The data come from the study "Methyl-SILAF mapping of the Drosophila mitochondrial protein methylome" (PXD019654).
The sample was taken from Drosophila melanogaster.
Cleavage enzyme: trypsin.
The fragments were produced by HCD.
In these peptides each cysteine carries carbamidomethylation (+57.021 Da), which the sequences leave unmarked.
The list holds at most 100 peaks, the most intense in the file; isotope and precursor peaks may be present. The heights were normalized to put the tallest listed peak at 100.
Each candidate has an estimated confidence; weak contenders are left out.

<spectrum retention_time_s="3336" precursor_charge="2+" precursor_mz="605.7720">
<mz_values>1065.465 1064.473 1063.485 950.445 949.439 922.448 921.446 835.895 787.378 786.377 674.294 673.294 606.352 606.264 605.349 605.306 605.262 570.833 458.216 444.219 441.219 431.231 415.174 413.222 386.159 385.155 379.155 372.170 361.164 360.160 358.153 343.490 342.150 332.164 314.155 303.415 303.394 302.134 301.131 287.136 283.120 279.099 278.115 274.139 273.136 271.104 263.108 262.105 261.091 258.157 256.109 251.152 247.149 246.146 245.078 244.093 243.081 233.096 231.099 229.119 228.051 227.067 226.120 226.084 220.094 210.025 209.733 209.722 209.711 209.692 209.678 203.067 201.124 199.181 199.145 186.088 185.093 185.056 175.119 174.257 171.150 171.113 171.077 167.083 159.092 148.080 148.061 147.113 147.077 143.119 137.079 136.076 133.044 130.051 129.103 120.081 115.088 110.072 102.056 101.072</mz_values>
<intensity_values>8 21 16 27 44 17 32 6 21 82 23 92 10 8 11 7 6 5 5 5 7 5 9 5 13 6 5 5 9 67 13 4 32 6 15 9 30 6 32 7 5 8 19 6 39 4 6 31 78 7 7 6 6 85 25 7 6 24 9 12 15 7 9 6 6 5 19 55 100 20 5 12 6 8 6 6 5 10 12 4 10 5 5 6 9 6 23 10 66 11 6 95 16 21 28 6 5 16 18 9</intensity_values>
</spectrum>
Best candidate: TREGNDLYNE
Probability: 99%
Also possible: -
Modified residues: none
Chemical formula: C49H75N15O21
Theoretical neutral mass: 1209.5262 Da
Intensity explained: 33%
Cleavages seen: 6 of 9
Measured neutral mass: 1209.529 Da
Peptide ends: one end was not made by the enzyme
Order not shown by the fragments: T1-R2, E3-G4, N5-D6
Marked peaks:
y1	148.061
y2	262.105
b2	258.157
b4	444.219
b6	673.294
b7	786.377
b8	949.439
b9	1063.485
y1-H2O	130.051
y2-H2O	244.093
y2-NH3	245.078
a8	921.446
imm(E)	102.056
imm(Y)	136.076
imm(Y) iso1	137.079
y2 iso1	263.108
b6 iso1	674.294
b7 iso1	787.378
a8 iso1	922.448
b8 iso1	950.445